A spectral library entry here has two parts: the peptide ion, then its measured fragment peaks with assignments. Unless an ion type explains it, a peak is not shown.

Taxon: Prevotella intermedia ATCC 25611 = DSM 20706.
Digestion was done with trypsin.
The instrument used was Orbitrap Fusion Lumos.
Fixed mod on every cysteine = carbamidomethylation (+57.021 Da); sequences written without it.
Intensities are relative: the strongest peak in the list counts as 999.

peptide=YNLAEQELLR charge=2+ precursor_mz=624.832
136.075 555 imm(Y)
175.119 156 y1+
185.128 41 internal LA
199.180 467 internal LL-CO
200.139 61 internal NL-CO
227.175 622 internal LL
228.134 44 internal NL
250.118 96 a2+
261.087 158 b2-NH3+
278.113 872 b2+
288.203 68 y2+
299.171 27 internal NLA
374.171 38 b3-NH3+
391.197 166 b3+
401.287 88 y3+
445.209 26 b4-NH3+
530.329 120 y4+
616.323 30 precursor-NH3++
641.362 36 y5-NH3+
658.388 311 y5+
769.420 59 y6-H2O+
787.430 691 y6+
858.466 999 y7+
971.550 669 y8+
1068.566 33 y9-NH3+
1085.592 148 y9+
Probability correct: 99%

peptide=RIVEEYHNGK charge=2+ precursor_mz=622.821
110.071 236 imm(H)
129.102 150 y1-H2O+
186.124 33 y2-H2O+
204.133 132 y2+
252.108 40 internal HN
301.130 41 internal YH
301.150 106 y3-NH3+
318.176 416 y3+
438.208 79 y4-NH3+
455.234 80 y4+
464.236 322 b7++
498.301 84 b4+
512.255 41 b8-H2O++
512.742 54 b8-NH3++
521.258 368 b8++
540.764 44 b9-H2O++
549.768 284 b9++
599.350 50 a5+
613.816 319 precursor-H2O++
614.309 999 precursor-NH3++
618.297 92 y5+
627.344 291 b5+
762.412 74 a6+
790.407 516 b6+
899.468 161 a7+
910.434 34 b7-NH3+
927.465 412 b7+
1041.504 83 b8+
1088.540 36 y9+
Probability correct: 99%

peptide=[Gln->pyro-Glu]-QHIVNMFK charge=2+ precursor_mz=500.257
84.080 72 imm(K-NH3)
86.096 227 imm(L/I)
104.052 54 imm(M)
110.071 57 imm(H)
120.080 196 imm(F)
129.102 186 y1-H2O+
130.086 132 y1-NH3+
147.113 188 y1+
214.118 55 internal VN
221.103 353 a2+
246.091 31 internal NM
249.098 999 b2+
276.170 23 y2-H2O+
294.181 186 y2+
327.203 83 internal IVN
334.187 64 a3+
345.159 76 b3-NH3+
362.182 338 b3+
393.160 27 internal NMF
425.221 91 y3+
433.255 46 a4+
444.741 29 y7++
458.242 32 internal IVNM
461.251 101 b4+
522.237 35 y4-NH3+
539.265 223 y4+
547.299 34 a5+
575.293 338 b5+
638.333 330 y5+
706.334 108 b6+
751.417 207 y6+
Probability correct: 99%

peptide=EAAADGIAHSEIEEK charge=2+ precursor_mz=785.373
147.112 331 y1+
201.087 563 b2+
254.114 274 b3-H2O+
258.144 253 y2-H2O+
272.124 567 b3+
276.155 412 y2+
440.181 220 b5-H2O+
685.334 258 y13++
776.367 410 precursor-H2O++
871.416 657 y7+
942.450 999 y8+
1112.547 415 y10+
1227.578 615 y11+
1298.613 281 y12+
Probability correct: 99%

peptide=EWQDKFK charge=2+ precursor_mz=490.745
84.044 107 imm(E-H2O)
84.080 319 imm(K-NH3)
101.071 255 imm(Q)
102.055 124 a1+
120.080 246 imm(F)
129.102 918 y1-H2O+
130.086 312 y1-NH3+
147.113 527 y1+
159.092 111 imm(W)
244.093 113 internal QD
244.129 153 internal DK
276.171 127 y2-H2O+
288.134 383 a2+
294.181 444 y2+
298.119 464 b2-H2O+
315.145 87 internal WQ
316.129 66 b2+
324.671 93 y5-NH3++
372.188 61 internal QDK
391.198 65 internal DKF
417.711 121 y6-NH3++
422.276 389 y3+
426.177 119 b3-H2O+
426.224 126 y6++
481.740 999 precursor-H2O++
519.255 90 internal QDKF
537.303 500 y4+
647.351 213 y5-H2O+
648.337 509 y5-NH3+
665.361 674 y5+
816.372 121 b6-H2O+
834.383 70 b6+
851.437 71 y6+
Probability correct: 99%